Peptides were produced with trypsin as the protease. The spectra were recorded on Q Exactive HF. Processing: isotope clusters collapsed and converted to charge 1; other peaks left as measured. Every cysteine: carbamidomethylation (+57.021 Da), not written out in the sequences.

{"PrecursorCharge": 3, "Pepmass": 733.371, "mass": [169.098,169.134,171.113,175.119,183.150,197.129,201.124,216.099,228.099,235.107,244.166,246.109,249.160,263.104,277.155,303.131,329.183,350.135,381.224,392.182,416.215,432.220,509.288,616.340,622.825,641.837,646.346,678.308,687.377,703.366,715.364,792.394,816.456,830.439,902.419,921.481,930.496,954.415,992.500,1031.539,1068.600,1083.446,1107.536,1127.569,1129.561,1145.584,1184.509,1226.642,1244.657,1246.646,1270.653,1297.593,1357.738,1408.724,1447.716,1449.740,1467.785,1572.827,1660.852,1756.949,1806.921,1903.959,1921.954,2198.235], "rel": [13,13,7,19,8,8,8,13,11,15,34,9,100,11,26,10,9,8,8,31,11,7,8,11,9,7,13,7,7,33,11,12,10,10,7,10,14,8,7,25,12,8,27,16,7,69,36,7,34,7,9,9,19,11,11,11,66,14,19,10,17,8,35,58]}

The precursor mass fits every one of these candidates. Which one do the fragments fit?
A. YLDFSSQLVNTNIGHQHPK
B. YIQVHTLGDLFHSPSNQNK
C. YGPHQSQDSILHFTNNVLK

Option A.

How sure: almost certain
Assignments:
244.166	y2+
381.224	y3+
509.288	y4+
646.346	y5+
703.366	y6+
816.456	y7+
930.496	y8+
1031.539	y9+
1145.584	y10+
1244.657	y11+
622.825	y11++
1357.738	y12+
1572.827	y14+
830.439	y15++
1806.921	y16+
1921.954	y17+
277.155	b2+
392.182	b3+
1127.569	y10-H2O+
1226.642	y11-H2O+
1467.785	y13-H2O+
1903.959	y17-H2O+
249.160	a2+
171.113	internal-IG
216.099	internal-SQ
235.107	internal-FS
263.104	internal-DF
303.131	internal-SSQ
329.183	internal-SQL
350.135	internal-DFS
416.215	internal-SSQL